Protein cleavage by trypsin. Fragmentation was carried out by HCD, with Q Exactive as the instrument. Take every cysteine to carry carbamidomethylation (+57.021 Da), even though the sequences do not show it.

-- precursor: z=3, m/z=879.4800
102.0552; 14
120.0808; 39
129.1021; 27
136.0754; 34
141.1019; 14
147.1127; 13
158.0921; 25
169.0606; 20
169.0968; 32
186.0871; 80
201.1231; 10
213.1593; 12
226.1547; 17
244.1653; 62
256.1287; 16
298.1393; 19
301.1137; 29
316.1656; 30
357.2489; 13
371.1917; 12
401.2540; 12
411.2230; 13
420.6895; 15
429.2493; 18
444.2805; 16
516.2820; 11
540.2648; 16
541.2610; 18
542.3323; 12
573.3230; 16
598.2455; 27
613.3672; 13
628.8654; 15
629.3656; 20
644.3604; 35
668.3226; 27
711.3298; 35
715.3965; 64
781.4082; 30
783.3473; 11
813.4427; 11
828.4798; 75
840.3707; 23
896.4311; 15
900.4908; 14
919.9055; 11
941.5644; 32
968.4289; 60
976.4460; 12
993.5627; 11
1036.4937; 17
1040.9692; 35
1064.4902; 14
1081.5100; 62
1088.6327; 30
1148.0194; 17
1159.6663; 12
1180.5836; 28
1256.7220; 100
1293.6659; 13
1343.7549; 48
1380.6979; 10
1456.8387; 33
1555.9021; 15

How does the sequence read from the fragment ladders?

Neutral precursor mass: 2635.418 Da, from m/z 879.4800 at charge 3+.

y series (read from the C-terminus; start 19.018, water plus a proton):
y1 147.1127: +128.0949 = K
y2 244.1653: +97.0526 = P
y3 357.2489: +113.0836 = L/I
y4 444.2805: +87.0316 = S
y5 573.3230: +129.0425 = E
y6 644.3604: +71.0374 = A
y7 715.3965: +71.0361 = A
y8 828.4798: +113.0833 = L/I
y9 941.5644: +113.0846 = L/I
y10 1088.6327: +147.0683 = F
y11 1159.6663: +71.0336 = A
y12 1256.7220: +97.0557 = P
y13 1343.7549: +87.0329 = S
y14 1456.8387: +113.0838 = L/I
y15 1555.9021: +99.0634 = V
Last y ion to whole peptide (MH+): 1080.52 = an unresolved gap

Starting from a proton (1.007), the b series reads from the N-terminus:
b2 186.0871: +185.0798 = a gap (could be A + N, or G + Q, in either order)
b3 301.1137: +115.0266 = D
b(n) 598.2455: +297.1318 = an unresolved gap
b(n) 711.3298: +113.0843 = L/I
b(n) 840.3707: +129.0409 = E
b(n) 968.4289: +128.0582 = Q
b(n) 1081.5100: +113.0811 = L/I
b(n) 1180.5836: +99.0736 = V
b(n) 1293.6659: +113.0823 = L/I
b(n) 1380.6979: +87.0320 = S

Result: [185.0798]D[297.1318]LEQLVLSPAFLLAAESLPK, incomplete where a mass is shown. Read L as L or I.

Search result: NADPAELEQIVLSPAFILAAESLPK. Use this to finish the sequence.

185.0798 Da is NA, whose residues add up to 185.080.
297.1318 Da is PAE, whose residues add up to 297.132.
The peptide's calculated mass is 2635.411 Da.

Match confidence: 99%
Matched peaks: {"y1": 147.1127, "y2": 244.1653, "y3": 357.2489, "y4": 444.2805, "y5": 573.3230, "y6": 644.3604, "y7": 715.3965, "y8": 828.4798, "y9": 941.5644, "y10": 1088.6327, "y11": 1159.6663, "y12": 1256.7220, "y12(2+)": 628.8654, "y13": 1343.7549, "y14": 1456.8387, "y15": 1555.9021, "b2": 186.0871, "b3": 301.1137, "b6": 598.2455, "b7": 711.3298, "b8": 840.3707, "b9": 968.4289, "b10": 1081.5100, "b11": 1180.5836, "b12": 1293.6659, "b13": 1380.6979, "y1-H2O": 129.1021, "y2-H2O": 226.1547, "b2-NH3": 169.0606, "b10-NH3": 1064.4902, "a2": 158.0921, "int(PA-CO)": 141.1019, "int(PA)": 169.0968, "int(LS)": 201.1231, "int(IV)": 213.1593, "int(SPA)": 256.1287, "int(PAE)": 298.1393, "int(PAF)": 316.1656, "int(LEQ)": 371.1917, "int(PAEL)": 411.2230, "int(PAFI)": 429.2493, "int(PAELE)": 540.2648, "int(PAFIL)": 542.3323, "int(PAFILA)": 613.3672, "int(PAELEQ)": 668.3226, "immonium E": 102.0552, "immonium F": 120.0808, "y12(2+) iso1": 629.3656}